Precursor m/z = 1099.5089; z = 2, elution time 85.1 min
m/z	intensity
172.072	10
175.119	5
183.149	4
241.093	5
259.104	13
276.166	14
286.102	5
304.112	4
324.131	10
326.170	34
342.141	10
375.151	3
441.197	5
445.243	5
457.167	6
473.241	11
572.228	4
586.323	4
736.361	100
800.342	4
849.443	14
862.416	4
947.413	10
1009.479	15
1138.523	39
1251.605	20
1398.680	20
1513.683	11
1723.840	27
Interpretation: (carb)-GASTDPLDFIEC(cam)IPFSETR (prob. 85%)
Modifications: carbamylation on the N-terminus and carbamidomethylation on C12
Chemical formula: C95H144N24O34S
Monoisotopic mass: 2196.9997 Da
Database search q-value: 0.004
Source protein: Soluble lytic murein transglycosylase SdpA (sdpA, A0A0H3C7P1)
Position in protein: 630-648
Protein's organism: Caulobacter vibrioides
Fragment matches: 172.07 b(2), 175.12 y(1), 241.09 b(3)-H2O, 259.10 b(3), 276.17 y(2), 286.10 internal-STD-H2O, 304.11 internal-STD, 326.17 internal-DPL, 342.14 b(4)-H2O, 375.15 internal-ASTD, 441.20 internal-DPLD, 445.24 internal-IPFS, 457.17 b(5)-H2O, 473.24 internal-PLDF, 572.23 b(6), 586.32 internal-PLDFI, 736.36 y(6), 800.34 b(8), 849.44 y(7), 862.42 y(14)++, 947.41 b(9), 1009.48 y(8), 1138.52 y(9), 1251.61 y(10), 1398.68 y(11), 1513.68 y(12), 1723.84 y(14)

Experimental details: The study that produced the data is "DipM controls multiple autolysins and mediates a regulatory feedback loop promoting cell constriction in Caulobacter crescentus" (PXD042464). The sample under study is from Caulobacter vibrioides. Protease: trypsin. Mass spectrometer: Q Exactive Plus. Fragmentation method: HCD.